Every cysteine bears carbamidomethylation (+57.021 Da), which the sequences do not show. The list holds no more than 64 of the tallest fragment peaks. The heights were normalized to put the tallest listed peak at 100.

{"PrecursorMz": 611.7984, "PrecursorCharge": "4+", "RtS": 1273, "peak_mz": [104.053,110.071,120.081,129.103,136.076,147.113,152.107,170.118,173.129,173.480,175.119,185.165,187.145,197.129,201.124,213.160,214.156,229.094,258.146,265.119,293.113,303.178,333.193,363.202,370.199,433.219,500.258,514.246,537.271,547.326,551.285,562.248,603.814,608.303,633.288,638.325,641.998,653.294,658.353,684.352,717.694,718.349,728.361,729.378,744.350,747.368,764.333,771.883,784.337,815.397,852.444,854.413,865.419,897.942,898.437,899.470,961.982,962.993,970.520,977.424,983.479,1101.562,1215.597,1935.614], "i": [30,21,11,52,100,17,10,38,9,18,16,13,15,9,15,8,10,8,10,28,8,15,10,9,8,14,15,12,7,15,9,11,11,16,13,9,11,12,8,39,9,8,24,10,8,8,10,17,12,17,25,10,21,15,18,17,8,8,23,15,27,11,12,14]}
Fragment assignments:
ion	m/z
immonium M	104.053
immonium H	110.071
immonium F	120.081
y1-H2O	129.103
y1	147.113
internal-GGGG	229.094
y2	333.193
b5	514.246
y3	547.326
y8²⁺	551.285
y9²⁺	608.303
b20³⁺	633.288
y4-NH3	658.353
b7	684.352
b17-H2O²⁺	764.333
y14²⁺	771.883
b8	815.397
y6	899.470
y7	970.520
y8	1101.562
y9	1215.597
Match: AFTHGVAMSGGGGVNMASHQK[+86.0368]WK
Posterior probability: 90%
Other contenders: n/a
PTMs: hydroxyisobutyrylation on K21; Elemental formula: C106H162N32O31S2; Calculated monoisotopic mass: 2443.1525 Da; Error: +4.9 ppm; Intensity explained: 36%; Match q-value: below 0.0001; Protein: Gamma-adducin (Add3, Q9QYB5); Residues whose order the peaks leave open: A1-G5, V6-A7, G10-V14, S18-Q20

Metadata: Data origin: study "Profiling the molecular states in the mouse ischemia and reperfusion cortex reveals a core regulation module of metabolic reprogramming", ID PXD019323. Species sampled: Mus musculus. The peptides result from digestion with trypsin. Instrument = Q Exactive Plus; fragmentation = HCD.